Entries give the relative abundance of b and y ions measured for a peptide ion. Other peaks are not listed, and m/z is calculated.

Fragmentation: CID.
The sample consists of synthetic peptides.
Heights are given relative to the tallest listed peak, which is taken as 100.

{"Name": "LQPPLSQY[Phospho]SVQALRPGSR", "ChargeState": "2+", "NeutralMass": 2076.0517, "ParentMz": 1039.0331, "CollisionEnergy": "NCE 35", "data": {"1661.841": [2, "b14"], "1528.727": [1, "y13"], "1505.740": [1, "b13"], "1313.636": [1, "y11"], "1007.460": [2, "b8"], "982.491": [2, "y17²⁺"], "918.462": [100, "y16²⁺"], "884.506": [1, "y8"], "869.935": [26, "y15²⁺"], "821.409": [3, "y14²⁺"], "764.867": [1, "y13²⁺"], "756.448": [2, "y7"], "572.326": [2, "y5"], "416.225": [3, "y4"]}}

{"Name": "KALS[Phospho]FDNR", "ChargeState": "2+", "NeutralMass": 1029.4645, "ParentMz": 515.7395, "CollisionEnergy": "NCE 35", "data": {"902.377": [9, "y7"], "856.360": [2, "b7"], "831.340": [8, "y6"], "742.317": [56, "b6"], "718.256": [9, "y5"], "627.290": [3, "b5"], "551.257": [13, "y4"], "480.222": [7, "b4"], "451.692": [7, "y7²⁺"], "416.173": [6, "y6²⁺"], "404.189": [7, "y3"], "371.662": [1, "b6²⁺"], "359.631": [5, "y5²⁺"], "314.149": [2, "b5²⁺"], "313.223": [6, "b3"], "289.162": [100, "y2"], "276.132": [2, "y4²⁺"], "200.139": [3, "b2"], "175.119": [8, "y1"]}}

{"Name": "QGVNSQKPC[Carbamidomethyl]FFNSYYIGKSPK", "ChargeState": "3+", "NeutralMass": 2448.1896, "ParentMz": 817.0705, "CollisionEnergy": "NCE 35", "data": {"1450.737": [1, "y12"], "1303.668": [4, "y11"], "1161.073": [2, "y20²⁺"], "1156.600": [11, "y10"], "1152.049": [3, "b20²⁺"], "1146.536": [1, "b10"], "1132.562": [7, "y19²⁺"], "1103.523": [2, "b19²⁺"], "1083.028": [27, "y18²⁺"], "1060.007": [6, "b18²⁺"], "1042.557": [13, "y9"], "1026.006": [18, "y17²⁺"], "999.468": [1, "b9"], "995.959": [2, "b17²⁺"], "982.490": [9, "y16²⁺"], "967.449": [4, "b16²⁺"], "955.525": [9, "y8"], "918.461": [17, "y15²⁺"], "910.907": [5, "b15²⁺"], "854.414": [46, "y14²⁺"], "839.437": [1, "b8"], "805.887": [100, "y13²⁺"], "792.461": [18, "y7"], "747.843": [2, "b13²⁺"], "742.384": [4, "b7"], "725.872": [11, "y12²⁺"], "704.327": [4, "b12²⁺"], "652.338": [7, "y11²⁺"], "647.306": [2, "b11²⁺"], "629.398": [11, "y6"], "614.289": [2, "b6"], "578.803": [10, "y10²⁺"], "521.782": [2, "y9²⁺"], "516.314": [10, "y5"], "500.237": [2, "b9²⁺"], "486.231": [2, "b5"], "478.266": [2, "y8²⁺"], "459.293": [1, "y4"], "399.199": [1, "b4"], "396.734": [1, "y7²⁺"], "331.198": [10, "y3"], "285.156": [2, "b3"], "244.166": [3, "y2"]}}

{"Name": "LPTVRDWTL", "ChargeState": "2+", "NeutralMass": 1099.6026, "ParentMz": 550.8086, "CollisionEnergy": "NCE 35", "data": {"987.526": [9, "y8"], "969.515": [15, "b8"], "890.473": [26, "y7"], "868.468": [12, "b7"], "789.425": [8, "y6"], "690.357": [10, "y5"], "682.388": [7, "b6"], "567.361": [4, "b5"], "534.256": [2, "y4"], "494.267": [100, "y8²⁺"], "485.261": [88, "b8²⁺"], "445.740": [4, "y7²⁺"], "434.737": [4, "b7²⁺"], "419.229": [17, "y3"], "411.260": [7, "b4"], "312.192": [2, "b3"], "233.150": [23, "y2"], "211.144": [5, "b2"]}}

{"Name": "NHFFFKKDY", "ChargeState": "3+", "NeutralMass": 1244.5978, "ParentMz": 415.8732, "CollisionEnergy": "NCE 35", "data": {"821.409": [6, "b6"], "700.366": [12, "y5"], "693.314": [6, "b5"], "566.285": [35, "y8²⁺"], "553.298": [24, "y4"], "546.246": [24, "b4"], "532.769": [35, "b8²⁺"], "497.755": [100, "y7²⁺"], "475.256": [24, "b7²⁺"], "425.203": [18, "y3"], "424.221": [6, "y6²⁺"], "399.178": [71, "b3"], "350.687": [12, "y5²⁺"], "252.109": [41, "b2"], "182.081": [35, "y1"]}}

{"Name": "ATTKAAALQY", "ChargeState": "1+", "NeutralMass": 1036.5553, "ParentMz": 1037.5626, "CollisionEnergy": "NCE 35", "data": {"865.478": [7, "y8"], "856.489": [100, "b9"], "764.430": [6, "y7"], "728.430": [85, "b8"], "636.335": [6, "y6"], "615.346": [32, "b7"], "544.309": [18, "b6"], "473.272": [14, "b5"], "402.235": [3, "b4"]}}

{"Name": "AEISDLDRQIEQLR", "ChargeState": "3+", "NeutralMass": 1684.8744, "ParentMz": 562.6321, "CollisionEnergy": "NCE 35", "data": {"1028.501": [2, "b9"], "807.926": [2, "y13²⁺"], "786.447": [1, "y6"], "744.341": [9, "b7"], "743.405": [100, "y12²⁺"], "686.863": [47, "y11²⁺"], "658.388": [2, "y5"], "643.347": [9, "y10²⁺"], "635.817": [2, "b11²⁺"], "585.833": [5, "y9²⁺"], "571.296": [1, "b10²⁺"], "545.304": [10, "y4"], "529.291": [4, "y8²⁺"], "516.230": [1, "b5"], "514.754": [5, "b9²⁺"], "471.778": [2, "y7²⁺"], "416.262": [1, "y3"], "401.203": [1, "b4"], "314.171": [3, "b3"], "201.087": [9, "b2"]}}

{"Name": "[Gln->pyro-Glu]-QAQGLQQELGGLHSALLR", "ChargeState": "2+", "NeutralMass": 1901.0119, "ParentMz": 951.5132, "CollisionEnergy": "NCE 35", "data": {"1727.907": [10, "b17"], "1614.823": [6, "b16"], "1501.739": [5, "b15"], "1430.702": [7, "b14"], "1421.786": [13, "y13"], "1343.670": [17, "b13"], "1293.727": [33, "y12"], "1206.611": [1, "b12"], "1165.669": [38, "y11"], "1093.527": [4, "b11"], "1036.626": [58, "y10"], "979.484": [4, "b9"], "923.542": [100, "y9"], "866.521": [74, "y8"], "860.479": [6, "y16²⁺"], "809.499": [11, "y7"], "796.449": [18, "y15²⁺"], "767.939": [6, "y14²⁺"], "737.358": [12, "b7"], "711.397": [6, "y13²⁺"], "696.415": [54, "y6"], "647.367": [2, "y12²⁺"], "609.299": [6, "b6"], "559.356": [36, "y5"], "481.241": [24, "b5"], "472.324": [10, "y4"], "401.287": [8, "y3"], "368.156": [41, "b4"], "311.135": [20, "b3"], "288.203": [3, "y2"]}}

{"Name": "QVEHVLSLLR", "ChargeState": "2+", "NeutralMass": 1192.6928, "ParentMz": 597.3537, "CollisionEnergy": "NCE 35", "data": {"1019.588": [12, "b9"], "966.573": [100, "y8"], "837.531": [62, "y7"], "706.388": [25, "b6"], "700.472": [75, "y6"], "601.403": [62, "y5"], "533.324": [38, "y9²⁺"], "494.236": [12, "b4"], "488.319": [88, "y4"], "483.790": [38, "y8²⁺"], "419.269": [38, "y7²⁺"], "401.287": [12, "y3"], "357.177": [25, "b3"], "288.203": [12, "y2"], "228.134": [12, "b2"]}}

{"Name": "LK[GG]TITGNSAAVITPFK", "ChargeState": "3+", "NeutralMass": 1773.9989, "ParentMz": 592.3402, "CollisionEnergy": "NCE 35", "data": {"1170.648": [1, "b11"], "1071.579": [4, "b10"], "1000.542": [4, "b9"], "933.540": [1, "y9"], "929.505": [3, "b8"], "846.508": [7, "y8"], "842.473": [4, "b7"], "814.954": [4, "b15²⁺"], "775.471": [48, "y7"], "728.430": [2, "b6"], "710.396": [2, "y14²⁺"], "704.434": [39, "y6"], "692.893": [14, "b13²⁺"], "671.409": [4, "b5"], "659.872": [1, "y13²⁺"], "642.370": [44, "b12²⁺"], "605.366": [58, "y5"], "570.361": [6, "b4"], "552.806": [2, "y11²⁺"], "536.293": [38, "b10²⁺"], "500.775": [28, "b9²⁺"], "492.282": [100, "y4"], "467.274": [2, "y9²⁺"], "465.256": [15, "b8²⁺"], "457.277": [6, "b3"], "423.758": [3, "y8²⁺"], "421.740": [2, "b7²⁺"], "391.234": [18, "y3"], "388.239": [3, "y7²⁺"], "356.229": [6, "b2"], "352.721": [5, "y6²⁺"], "294.181": [1, "y2"]}}

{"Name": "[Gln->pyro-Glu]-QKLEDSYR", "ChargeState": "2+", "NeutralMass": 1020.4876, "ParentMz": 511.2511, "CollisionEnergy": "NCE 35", "data": {"847.383": [3, "b7"], "782.368": [87, "y6"], "684.320": [2, "b6"], "669.284": [91, "y5"], "597.288": [34, "b5"], "540.241": [100, "y4"], "482.261": [22, "b4"], "455.735": [3, "y7²⁺"], "425.214": [82, "y3"], "424.195": [1, "b7²⁺"], "391.688": [3, "y6²⁺"], "353.218": [36, "b3"], "338.182": [13, "y2"], "335.146": [36, "y5²⁺"], "270.624": [2, "y4²⁺"], "241.634": [3, "b4²⁺"], "240.134": [31, "b2"], "175.119": [6, "y1"]}}

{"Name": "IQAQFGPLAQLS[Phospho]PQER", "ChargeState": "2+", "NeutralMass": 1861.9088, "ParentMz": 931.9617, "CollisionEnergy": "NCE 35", "data": {"1688.804": [9, "b15"], "1621.773": [10, "y14"], "1559.762": [3, "b14"], "1550.736": [2, "y13"], "1422.678": [53, "y12"], "1334.650": [5, "b12"], "1275.609": [100, "y11"], "1218.588": [72, "y10"], "1167.652": [46, "b11"], "1121.535": [18, "y9"], "1054.568": [39, "b10"], "1008.451": [51, "y8"], "875.420": [22, "y15²⁺"], "855.472": [25, "b8"], "811.390": [72, "y14²⁺"], "809.355": [44, "y6"], "775.872": [11, "y13²⁺"], "742.388": [5, "b7"], "711.842": [54, "y12²⁺"], "696.271": [61, "y5"], "645.336": [17, "b6"], "638.308": [7, "y11²⁺"], "609.798": [8, "y10²⁺"], "588.314": [25, "b5"], "561.271": [1, "y9²⁺"], "529.273": [97, "y4"], "504.729": [3, "y8²⁺"], "441.246": [14, "b4"], "432.220": [10, "y3"], "313.187": [6, "b3"], "304.162": [4, "y2"]}}